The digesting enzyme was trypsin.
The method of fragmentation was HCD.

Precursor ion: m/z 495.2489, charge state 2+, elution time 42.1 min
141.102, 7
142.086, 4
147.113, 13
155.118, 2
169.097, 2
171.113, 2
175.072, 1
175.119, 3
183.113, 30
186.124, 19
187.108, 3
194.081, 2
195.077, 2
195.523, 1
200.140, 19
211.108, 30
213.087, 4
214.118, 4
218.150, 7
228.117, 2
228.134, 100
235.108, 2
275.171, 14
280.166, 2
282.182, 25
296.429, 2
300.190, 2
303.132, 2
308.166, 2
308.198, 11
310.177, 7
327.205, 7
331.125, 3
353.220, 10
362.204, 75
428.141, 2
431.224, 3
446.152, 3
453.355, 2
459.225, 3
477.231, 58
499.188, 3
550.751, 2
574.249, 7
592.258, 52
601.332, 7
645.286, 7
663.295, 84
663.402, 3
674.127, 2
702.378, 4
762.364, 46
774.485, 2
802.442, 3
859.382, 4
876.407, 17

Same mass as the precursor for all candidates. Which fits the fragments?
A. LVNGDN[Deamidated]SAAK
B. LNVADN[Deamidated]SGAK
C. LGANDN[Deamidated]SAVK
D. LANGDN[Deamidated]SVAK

The answer is B, LNVADN[Deamidated]SGAK.

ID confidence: 0.99
Fragment matches:
  147.11 y1
  171.11 VA internal
  186.12 NV-CO internal
  200.14 a2
  211.11 b2-NH3
  214.12 NV internal
  218.15 y2
  228.13 b2
  275.17 y3
  310.18 b3-NH3
  327.21 b3
  331.13 N[Deamidated]SGA internal
  362.20 y4
  459.23 y5-H2O
  477.23 y5
  574.25 y6-H2O
  592.26 y6
  645.29 y7-H2O
  663.30 y7
  762.36 y8
  859.38 y9-NH3
  876.41 y9